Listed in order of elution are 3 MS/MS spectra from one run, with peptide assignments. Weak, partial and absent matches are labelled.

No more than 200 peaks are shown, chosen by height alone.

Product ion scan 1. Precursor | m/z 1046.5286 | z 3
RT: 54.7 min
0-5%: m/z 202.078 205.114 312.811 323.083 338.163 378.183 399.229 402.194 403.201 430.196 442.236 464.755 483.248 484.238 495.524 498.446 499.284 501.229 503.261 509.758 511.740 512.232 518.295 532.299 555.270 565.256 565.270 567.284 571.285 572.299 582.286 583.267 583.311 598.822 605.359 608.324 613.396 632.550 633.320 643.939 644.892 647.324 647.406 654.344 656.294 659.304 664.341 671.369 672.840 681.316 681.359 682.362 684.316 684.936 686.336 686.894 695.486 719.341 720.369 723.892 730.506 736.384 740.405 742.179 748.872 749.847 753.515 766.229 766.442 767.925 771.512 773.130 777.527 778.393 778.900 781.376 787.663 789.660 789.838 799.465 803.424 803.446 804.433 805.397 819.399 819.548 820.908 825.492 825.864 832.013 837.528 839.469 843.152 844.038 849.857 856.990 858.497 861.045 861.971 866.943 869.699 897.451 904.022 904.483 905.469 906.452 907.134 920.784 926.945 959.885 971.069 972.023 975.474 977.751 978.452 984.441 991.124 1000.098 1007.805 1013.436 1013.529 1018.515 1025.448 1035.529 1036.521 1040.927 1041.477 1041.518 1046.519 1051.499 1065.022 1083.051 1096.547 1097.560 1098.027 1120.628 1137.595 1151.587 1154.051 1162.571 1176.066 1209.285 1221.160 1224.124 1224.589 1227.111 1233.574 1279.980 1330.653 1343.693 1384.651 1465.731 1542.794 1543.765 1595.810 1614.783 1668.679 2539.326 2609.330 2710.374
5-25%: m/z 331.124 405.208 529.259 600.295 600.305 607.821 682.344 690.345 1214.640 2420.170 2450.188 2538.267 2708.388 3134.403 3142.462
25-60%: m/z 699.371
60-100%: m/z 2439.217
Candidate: SNEVVAVPTNGTVNNVAQEPVNTLGDISGNK
Chance of being right: 0.99
Annotated peaks: 331.124 -> b3; 405.208 -> y4; 430.196 -> b4; 509.758 -> y10++; 512.232 -> b5-NH3; 518.295 -> y5; 529.259 -> b5; 582.286 -> b6-H2O; 583.267 -> b6-NH3; 598.822 -> y12-H2O++; 600.295 -> b6; 607.821 -> y12++; 608.324 -> y12++ iso1; 633.320 -> y6; 671.369 -> a7; 681.359 -> b7-H2O; 682.344 -> b7-NH3; 690.345 -> y7; 699.371 -> b7; 736.384 -> y14++; 803.424 -> y8; 804.433 -> y8 iso1; 897.451 -> b9; 904.483 -> y9; 926.945 -> y18-NH3++; 1018.515 -> y10; 1035.529 -> y20++; 1051.499 -> b11-NH3; 1151.587 -> b12-H2O; 1162.571 -> y23-H2O++; 1214.640 -> y12; 1343.693 -> y13; 1542.794 -> y15; 1595.810 -> b16; 2439.217 -> y24; 2538.267 -> y25; 2609.330 -> y26; 2708.388 -> y27

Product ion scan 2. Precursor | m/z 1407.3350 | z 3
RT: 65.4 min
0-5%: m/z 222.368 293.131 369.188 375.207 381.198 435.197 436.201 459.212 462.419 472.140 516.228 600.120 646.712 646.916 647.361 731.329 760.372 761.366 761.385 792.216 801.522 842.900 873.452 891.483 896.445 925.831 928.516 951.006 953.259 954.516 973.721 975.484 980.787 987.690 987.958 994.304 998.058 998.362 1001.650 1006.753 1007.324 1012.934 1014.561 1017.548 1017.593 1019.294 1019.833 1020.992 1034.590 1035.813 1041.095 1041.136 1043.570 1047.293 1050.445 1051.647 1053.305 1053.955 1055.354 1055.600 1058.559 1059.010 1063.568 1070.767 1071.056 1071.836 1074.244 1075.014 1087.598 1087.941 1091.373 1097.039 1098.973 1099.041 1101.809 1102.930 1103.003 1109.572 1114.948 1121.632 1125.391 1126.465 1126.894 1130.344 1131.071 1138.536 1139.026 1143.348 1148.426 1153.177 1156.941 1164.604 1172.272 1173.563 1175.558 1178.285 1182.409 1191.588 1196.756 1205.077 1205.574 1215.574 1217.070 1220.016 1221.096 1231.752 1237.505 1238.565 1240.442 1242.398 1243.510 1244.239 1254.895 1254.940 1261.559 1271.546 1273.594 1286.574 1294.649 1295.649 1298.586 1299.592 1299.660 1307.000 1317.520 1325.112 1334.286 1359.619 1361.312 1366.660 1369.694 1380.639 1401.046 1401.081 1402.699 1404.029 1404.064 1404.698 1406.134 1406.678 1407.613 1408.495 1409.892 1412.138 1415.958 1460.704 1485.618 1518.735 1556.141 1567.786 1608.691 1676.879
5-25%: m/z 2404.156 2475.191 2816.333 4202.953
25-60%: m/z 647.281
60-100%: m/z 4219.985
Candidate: LITEENEEEHNFFLAPGTC(cam)VVDTGITNSQTLIPDC(cam)QK
Chance of being right: 0.60
Close rivals: something else (confidence 0.40)
Annotated peaks: 435.197 -> y3; 647.281 -> y5; 760.372 -> y6; 873.452 -> y7; 1075.014 -> y19++; 1215.574 -> b21++; 1294.649 -> y24++; 1404.698 -> y12; 2404.156 -> y22; 2475.191 -> y23; 2816.333 -> b25; 4219.985 -> precursor

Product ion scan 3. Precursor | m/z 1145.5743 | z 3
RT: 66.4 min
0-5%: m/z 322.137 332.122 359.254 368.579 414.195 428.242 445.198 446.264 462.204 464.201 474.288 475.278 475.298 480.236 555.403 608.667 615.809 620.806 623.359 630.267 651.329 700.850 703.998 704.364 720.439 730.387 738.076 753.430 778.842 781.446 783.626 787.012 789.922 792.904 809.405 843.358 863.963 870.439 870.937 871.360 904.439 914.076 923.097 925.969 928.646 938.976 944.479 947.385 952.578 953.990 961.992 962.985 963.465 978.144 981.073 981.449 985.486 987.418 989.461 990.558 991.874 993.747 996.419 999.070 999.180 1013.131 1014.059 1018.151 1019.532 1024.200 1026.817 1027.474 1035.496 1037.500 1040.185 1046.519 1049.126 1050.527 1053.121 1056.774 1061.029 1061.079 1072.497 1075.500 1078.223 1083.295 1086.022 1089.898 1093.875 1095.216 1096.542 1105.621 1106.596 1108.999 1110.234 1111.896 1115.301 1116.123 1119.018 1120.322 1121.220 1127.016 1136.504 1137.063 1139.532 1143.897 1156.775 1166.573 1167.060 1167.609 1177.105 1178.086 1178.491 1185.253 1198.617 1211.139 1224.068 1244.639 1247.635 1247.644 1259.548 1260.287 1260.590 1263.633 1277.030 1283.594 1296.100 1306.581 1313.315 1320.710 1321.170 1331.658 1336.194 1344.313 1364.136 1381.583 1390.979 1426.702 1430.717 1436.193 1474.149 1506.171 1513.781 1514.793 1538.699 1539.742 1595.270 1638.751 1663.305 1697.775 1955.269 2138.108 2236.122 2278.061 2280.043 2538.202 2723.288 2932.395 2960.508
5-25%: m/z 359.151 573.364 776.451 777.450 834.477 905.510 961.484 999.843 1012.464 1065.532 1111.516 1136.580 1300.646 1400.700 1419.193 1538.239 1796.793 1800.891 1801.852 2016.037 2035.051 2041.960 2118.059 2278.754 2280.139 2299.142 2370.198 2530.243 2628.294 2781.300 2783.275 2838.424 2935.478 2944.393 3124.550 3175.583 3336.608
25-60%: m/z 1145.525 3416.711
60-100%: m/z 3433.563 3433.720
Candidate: LLLLHDADVNSQSATGNTALTYAC(cam)AGGFVDIVK
Chance of being right: 0.90
Annotated peaks: 474.288 -> y4; 573.364 -> y5; 700.850 -> y13++; 720.439 -> y6; 730.387 -> b14-H2O++; 789.922 -> b15++; 792.904 -> y15++; 809.405 -> b16-H2O++; 834.477 -> y8; 905.510 -> y9; 925.969 -> b18++; 961.484 -> b19++; 961.992 -> b19++ iso1; 990.558 -> b9; 1065.532 -> y10; 1136.580 -> y11; 1177.105 -> b23-NH3++; 1263.633 -> y25-H2O++; 1400.700 -> y13; 1513.781 -> y14; 1514.793 -> y14 iso1; 1539.742 -> y30-NH3++; 1595.270 -> b31++; 2035.051 -> b20; 2118.059 -> b21-H2O; 2299.142 -> b22; 2370.198 -> b23; 2530.243 -> b24; 2944.393 -> b29-NH3

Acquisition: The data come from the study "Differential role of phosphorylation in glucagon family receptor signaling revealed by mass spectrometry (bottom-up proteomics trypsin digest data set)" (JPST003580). The material is from Homo sapiens. Recorded for this sample: strain: FreeStyle 293-F; material: cells; treatment: biotinylated GCGR antagonist; dose: 1 µM; time: 10 min. Proteins were subjected to digestion with trypsin.